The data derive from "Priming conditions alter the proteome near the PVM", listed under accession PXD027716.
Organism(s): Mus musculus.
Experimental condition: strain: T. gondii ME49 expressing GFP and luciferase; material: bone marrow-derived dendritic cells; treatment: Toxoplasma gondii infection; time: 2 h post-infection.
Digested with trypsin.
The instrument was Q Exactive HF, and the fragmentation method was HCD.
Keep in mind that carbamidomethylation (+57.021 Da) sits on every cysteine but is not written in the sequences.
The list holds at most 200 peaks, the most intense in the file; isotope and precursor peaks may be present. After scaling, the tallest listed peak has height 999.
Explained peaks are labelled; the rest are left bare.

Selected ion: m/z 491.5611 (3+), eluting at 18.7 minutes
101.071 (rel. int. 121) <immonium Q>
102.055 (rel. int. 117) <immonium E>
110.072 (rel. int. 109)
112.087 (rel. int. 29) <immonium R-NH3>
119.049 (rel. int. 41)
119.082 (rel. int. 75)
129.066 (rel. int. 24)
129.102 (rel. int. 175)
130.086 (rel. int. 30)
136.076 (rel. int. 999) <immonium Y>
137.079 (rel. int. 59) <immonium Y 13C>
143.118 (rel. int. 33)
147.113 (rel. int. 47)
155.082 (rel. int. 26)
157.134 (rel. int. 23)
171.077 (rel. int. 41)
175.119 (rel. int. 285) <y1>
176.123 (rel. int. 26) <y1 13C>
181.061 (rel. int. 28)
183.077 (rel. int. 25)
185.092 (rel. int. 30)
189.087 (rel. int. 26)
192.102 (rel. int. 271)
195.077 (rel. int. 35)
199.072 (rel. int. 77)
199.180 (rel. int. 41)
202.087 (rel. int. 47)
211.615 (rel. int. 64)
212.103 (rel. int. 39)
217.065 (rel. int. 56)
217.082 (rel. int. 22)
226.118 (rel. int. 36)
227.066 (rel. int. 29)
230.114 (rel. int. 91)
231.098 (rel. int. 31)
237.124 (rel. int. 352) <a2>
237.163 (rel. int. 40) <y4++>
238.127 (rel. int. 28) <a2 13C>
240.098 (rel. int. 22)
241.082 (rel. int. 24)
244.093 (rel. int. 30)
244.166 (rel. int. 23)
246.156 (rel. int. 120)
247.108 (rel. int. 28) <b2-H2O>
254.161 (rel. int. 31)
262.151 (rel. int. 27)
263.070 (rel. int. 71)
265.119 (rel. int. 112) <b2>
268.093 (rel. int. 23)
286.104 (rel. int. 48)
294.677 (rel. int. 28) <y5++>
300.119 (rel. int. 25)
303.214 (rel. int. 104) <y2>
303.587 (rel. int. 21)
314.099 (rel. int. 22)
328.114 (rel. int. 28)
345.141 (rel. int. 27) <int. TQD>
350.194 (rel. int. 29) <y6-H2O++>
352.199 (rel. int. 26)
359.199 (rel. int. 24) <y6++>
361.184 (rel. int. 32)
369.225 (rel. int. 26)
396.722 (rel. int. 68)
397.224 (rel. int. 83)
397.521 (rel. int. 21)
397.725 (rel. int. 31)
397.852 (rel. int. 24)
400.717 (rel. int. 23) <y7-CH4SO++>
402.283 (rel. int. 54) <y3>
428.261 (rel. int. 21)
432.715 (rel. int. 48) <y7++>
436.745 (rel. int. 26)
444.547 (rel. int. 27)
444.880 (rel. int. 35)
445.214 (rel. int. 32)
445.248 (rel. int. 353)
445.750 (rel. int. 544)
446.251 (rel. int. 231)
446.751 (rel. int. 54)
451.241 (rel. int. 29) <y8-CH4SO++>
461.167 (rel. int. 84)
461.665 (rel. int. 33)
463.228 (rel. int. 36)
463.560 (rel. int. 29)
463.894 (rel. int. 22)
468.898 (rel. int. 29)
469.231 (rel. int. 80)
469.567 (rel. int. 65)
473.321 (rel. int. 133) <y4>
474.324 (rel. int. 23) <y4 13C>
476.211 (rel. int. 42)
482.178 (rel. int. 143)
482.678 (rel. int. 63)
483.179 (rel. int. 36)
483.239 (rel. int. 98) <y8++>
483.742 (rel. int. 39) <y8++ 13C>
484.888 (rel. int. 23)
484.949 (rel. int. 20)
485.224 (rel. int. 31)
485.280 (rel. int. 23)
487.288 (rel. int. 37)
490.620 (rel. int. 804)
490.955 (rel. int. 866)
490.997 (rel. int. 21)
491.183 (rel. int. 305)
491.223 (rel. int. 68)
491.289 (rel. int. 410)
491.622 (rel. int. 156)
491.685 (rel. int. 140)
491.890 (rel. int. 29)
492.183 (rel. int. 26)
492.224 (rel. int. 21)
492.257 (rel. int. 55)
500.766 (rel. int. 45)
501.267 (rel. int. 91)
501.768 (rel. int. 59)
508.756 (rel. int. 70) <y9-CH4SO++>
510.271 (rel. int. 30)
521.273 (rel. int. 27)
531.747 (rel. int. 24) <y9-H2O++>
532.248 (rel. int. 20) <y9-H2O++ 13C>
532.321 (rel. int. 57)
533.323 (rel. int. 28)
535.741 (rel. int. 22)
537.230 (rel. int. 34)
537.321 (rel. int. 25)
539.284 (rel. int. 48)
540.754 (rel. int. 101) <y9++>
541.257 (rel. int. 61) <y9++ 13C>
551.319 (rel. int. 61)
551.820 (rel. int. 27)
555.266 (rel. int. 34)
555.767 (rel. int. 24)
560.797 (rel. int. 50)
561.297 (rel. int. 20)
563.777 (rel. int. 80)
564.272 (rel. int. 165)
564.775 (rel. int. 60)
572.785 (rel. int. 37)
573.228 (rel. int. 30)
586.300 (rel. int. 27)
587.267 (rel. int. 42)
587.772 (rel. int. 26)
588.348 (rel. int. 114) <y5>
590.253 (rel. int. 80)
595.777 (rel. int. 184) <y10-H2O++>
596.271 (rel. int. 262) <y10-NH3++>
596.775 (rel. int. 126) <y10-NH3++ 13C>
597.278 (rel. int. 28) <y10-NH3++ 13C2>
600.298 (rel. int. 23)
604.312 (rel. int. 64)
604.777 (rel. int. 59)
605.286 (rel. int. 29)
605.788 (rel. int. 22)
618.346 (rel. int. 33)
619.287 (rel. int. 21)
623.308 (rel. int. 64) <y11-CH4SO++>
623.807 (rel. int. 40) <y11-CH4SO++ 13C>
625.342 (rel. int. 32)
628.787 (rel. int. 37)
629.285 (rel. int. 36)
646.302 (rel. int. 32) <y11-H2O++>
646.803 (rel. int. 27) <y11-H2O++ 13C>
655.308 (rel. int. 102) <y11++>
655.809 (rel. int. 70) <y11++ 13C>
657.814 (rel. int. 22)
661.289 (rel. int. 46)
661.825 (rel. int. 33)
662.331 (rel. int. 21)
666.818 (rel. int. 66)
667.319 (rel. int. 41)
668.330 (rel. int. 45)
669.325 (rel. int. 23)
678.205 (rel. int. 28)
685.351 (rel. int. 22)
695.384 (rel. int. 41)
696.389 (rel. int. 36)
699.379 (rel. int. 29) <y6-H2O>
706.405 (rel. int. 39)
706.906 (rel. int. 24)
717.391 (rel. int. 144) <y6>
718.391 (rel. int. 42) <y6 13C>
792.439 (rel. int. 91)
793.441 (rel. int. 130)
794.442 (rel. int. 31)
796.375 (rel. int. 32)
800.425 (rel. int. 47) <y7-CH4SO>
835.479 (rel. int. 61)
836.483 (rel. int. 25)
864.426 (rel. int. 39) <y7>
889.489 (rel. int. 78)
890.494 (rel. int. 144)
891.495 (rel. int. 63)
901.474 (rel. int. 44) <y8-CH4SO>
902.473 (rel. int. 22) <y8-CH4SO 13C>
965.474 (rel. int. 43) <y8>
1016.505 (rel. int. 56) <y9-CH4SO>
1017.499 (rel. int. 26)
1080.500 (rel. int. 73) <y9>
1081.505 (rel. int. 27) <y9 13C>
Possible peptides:
* YTQDTM[Oxidation]EDAVKR [very high, 99%]
Modified residues: oxidation on M6; Formula: C60H97N17O24S; Precursor error: +0.1 ppm; Matched intensity: 32%; Bond coverage: 11 of 11; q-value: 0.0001; Protein: von Willebrand factor A domain-containing protein 5A (Vwa5a, Q99KC8); Organism: Mus musculus; Measured neutral mass: 1471.661 Da; Order taken from the database: none